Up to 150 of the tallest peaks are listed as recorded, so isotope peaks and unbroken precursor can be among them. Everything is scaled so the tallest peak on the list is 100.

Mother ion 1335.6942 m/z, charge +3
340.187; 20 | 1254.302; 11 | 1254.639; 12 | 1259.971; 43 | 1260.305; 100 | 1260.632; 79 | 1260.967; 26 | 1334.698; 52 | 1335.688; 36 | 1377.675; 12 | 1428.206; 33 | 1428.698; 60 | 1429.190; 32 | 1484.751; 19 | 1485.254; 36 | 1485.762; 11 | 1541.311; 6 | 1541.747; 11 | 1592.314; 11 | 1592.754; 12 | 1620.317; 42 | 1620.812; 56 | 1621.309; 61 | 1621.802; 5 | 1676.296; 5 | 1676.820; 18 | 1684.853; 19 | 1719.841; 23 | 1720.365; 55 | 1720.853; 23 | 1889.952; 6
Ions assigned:
  1377.675 y25(2+)
  1428.206 y26(2+)
  1484.751 y27(2+)
  1541.311 y28(2+)
  1620.317 y30(2+)
  1684.853 y31(2+)
  1720.365 y32(2+)
  1889.952 y35(2+)
  1260.305 y35(3+)
  1335.688 parent(3+)
  340.187 internal-LPE
  1260.632 y35(3+) M+1
  1260.967 y35(3+) M+2
  1428.698 y26(2+) M+1
  1429.190 y26(2+) M+2
  1485.254 y27(2+) M+1
  1485.762 y27(2+) M+2
  1620.812 y30(2+) M+1
  1621.309 y30(2+) M+2
  1621.802 y30(2+) M+3
  1720.853 y32(2+) M+1
Assignment: LLPEIAQ[+0.9840]GTLITSNEIEGLTLHAGHFTSLTAQEQTNR, tentative
Neutral mass: 4004.061 Da

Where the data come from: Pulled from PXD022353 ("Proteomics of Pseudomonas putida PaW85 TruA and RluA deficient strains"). Sample: Pseudomonas putida KT2440. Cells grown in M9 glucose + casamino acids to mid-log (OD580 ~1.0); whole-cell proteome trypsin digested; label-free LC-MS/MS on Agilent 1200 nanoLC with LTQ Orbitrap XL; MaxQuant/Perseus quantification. Recorded for this sample: strain: PaW85 (KT2440 isogenic); material: whole cells; genotype: truA deletion; medium: M9 glucose + casamino acids; time: mid-log phase. The digestion used trypsin. Spectra were acquired on LTQ Orbitrap XL.